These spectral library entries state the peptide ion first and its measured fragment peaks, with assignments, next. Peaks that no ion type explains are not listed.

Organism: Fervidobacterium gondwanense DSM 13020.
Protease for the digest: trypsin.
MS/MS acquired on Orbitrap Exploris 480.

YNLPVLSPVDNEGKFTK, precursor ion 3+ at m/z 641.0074
129.102 7 y1-H2O
136.076 65 Imm-Y
169.134 46 PV-CO internal
197.128 40 PV internal
228.134 8 NL internal
250.120 13 a2
261.088 16 b2-NH3
278.114 100 b2
310.213 14 LPV internal
397.242 8 PVLS internal
567.792 22 y10^2+
580.347 9 y5
611.307 11 y11^2+
765.917 10 y14^2+
938.468 8 y8
1134.565 32 y10
1221.614 30 y11
1334.691 19 y12
1433.736 6 y13
Probability correct: 0.99